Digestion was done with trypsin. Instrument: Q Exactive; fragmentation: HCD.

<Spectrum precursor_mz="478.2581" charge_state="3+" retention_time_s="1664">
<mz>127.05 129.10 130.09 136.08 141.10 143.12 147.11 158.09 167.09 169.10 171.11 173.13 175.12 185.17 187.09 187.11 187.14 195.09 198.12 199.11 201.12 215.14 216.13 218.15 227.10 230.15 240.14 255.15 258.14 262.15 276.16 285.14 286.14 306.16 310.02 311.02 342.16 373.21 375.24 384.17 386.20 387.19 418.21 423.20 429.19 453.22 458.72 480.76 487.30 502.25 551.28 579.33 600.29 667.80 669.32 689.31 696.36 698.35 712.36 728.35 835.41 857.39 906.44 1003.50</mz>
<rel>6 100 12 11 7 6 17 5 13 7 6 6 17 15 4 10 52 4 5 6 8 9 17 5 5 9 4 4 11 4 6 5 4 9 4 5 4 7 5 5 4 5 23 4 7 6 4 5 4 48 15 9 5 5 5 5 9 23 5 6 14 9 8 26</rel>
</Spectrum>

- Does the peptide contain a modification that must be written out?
  Modifications to report: none.

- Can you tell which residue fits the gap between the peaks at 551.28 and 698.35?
  The peaks are 147.07 apart, matching phenylalanine (F) with residue mass 147.07.

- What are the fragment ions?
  [(147.11, "y1 +K"), (276.16, "y2 +E"), (551.28, "y4 +FQ"), (698.35, "y5 +F"), (835.41, "y6 +H"), (418.21, "y6++"), (906.44, "y7 +A"), (1003.50, "y8 +P"), (502.25, "y8++"), (216.13, "b2 +SK"), (129.10, "y1-H2O"), (130.09, "y1-NH3"), (258.14, "y2-H2O"), (386.20, "y3-H2O"), (387.19, "y3-NH3"), (198.12, "b2-H2O"), (199.11, "b2-NH3"), (306.16, "PAH internal"), (423.20, "FFQ internal"), (453.22, "PAHF internal"), (600.29, "PAHFF internal"), (728.35, "PAHFFQ internal")]

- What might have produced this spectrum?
    SKTIPAHFFQEK, 99%

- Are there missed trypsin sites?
  1 found, after K2.